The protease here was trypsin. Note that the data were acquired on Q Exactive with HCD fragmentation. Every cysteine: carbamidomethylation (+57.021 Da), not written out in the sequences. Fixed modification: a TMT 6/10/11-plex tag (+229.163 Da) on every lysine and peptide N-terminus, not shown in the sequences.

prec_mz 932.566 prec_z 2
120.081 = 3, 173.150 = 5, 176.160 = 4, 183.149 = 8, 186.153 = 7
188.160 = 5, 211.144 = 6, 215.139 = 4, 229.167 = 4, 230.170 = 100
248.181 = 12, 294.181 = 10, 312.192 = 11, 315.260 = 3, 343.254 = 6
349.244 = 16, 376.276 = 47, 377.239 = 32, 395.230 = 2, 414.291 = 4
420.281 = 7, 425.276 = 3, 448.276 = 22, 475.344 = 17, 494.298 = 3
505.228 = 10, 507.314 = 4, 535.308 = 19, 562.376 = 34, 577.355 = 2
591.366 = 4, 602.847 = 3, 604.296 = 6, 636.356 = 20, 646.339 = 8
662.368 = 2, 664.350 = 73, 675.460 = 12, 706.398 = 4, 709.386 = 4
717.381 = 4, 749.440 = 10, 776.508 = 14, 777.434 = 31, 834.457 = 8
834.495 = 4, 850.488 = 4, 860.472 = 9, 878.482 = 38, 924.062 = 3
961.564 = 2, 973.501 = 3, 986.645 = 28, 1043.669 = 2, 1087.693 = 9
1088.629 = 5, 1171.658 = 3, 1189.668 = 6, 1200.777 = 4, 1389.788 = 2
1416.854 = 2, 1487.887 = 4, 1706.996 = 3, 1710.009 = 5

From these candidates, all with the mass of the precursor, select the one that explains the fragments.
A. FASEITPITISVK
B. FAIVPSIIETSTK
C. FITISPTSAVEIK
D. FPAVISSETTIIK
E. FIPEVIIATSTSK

A, FASEITPITISVK. b and y ion matches: 19 for A, 6 for B, 4 for C, 3 for D and 3 for E.

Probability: 99%
Annotation:
120.081	immonium F
183.149	int. PI-CO
211.144	int. PI
215.139	int. IT
230.170	whole tag
294.181	int. ITP-H2O
312.192	int. ITP
349.244	a1
376.276	y1
377.239	b1
420.281	a2
425.276	int. ITPI
448.276	b2
475.344	y2
507.314	a3
535.308	b3
562.376	y3
636.356	a4
646.339	b4-H2O
664.350	b4
675.460	y4
749.440	a5
776.508	y5
777.434	b5
850.488	a6
860.472	b6-H2O
878.482	b6
986.645	y7
1087.693	y8
1088.629	b8
1171.658	b9-H2O
1189.668	b9
1200.777	y9
1389.788	b11
1416.854	y11
1487.887	y12